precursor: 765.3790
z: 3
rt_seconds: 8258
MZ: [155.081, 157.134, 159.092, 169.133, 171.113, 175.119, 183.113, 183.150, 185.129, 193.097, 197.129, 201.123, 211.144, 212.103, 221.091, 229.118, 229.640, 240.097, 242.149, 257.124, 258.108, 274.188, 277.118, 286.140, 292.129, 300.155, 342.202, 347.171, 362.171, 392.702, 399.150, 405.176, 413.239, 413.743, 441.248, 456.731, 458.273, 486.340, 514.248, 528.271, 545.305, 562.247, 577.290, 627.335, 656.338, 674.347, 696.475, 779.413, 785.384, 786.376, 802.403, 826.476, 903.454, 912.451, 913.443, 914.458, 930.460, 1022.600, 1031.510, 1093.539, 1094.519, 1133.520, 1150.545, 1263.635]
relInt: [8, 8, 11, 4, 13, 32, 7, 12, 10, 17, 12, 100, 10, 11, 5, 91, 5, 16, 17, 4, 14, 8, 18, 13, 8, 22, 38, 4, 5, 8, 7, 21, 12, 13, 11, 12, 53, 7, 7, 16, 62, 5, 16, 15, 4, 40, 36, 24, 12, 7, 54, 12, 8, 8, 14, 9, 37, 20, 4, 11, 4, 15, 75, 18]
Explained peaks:
- y1 +R, 175.119
- y2 +V, 274.188
- y4 +PS, 458.273
- y4++, 229.640
- y5 +S, 545.305
- y6 +E, 674.347
- y7 +Q, 802.403
- y8 +Q, 930.460
- y9 +Y, 1093.539
- y10 +G, 1150.545
- y11 +I, 1263.635
- b2 +DL, 229.118
- b3 +L, 342.202
- b4 +A, 413.239
- b5 +D, 528.271
- b6 +V, 627.335
- b8 +FE, 903.454
- b9 +Q, 1031.510
- y4-NH3, 441.248
- y6-H2O, 656.338
- y7-NH3, 785.384
- y7-H2O++, 392.702
- y8-H2O, 912.451
- y8-NH3, 913.443
- y8-H2O++, 456.731
- y10-NH3, 1133.520
- a2, 201.123
- internal LA-CO, 157.134
- internal IG, 171.113
- internal LA, 185.129
- internal GY-CO, 193.097
- internal GY, 221.091
- internal EQ-H2O, 240.097
- internal QI, 242.149
- internal QQ, 257.124
- internal EQ, 258.108
- internal FE, 277.118
- internal ADV, 286.140
- internal YQ, 292.129
- internal LAD, 300.155
- internal DVF, 362.171
- internal FEQ, 405.176
Best match: DLLADVFEQIGYQQESPSVR 0.99
Formula: C101H156N26O35 | Mass error: -3.3 ppm | Matched intensity: 79% | Bond coverage: 16 of 19 | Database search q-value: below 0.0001

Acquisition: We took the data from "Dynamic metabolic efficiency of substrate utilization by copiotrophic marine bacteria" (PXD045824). The study covers Alteromonas macleodii and Ruegeria pomeroyi DSS-3. The sample was digested using trypsin. The instrument used was Orbitrap Fusion.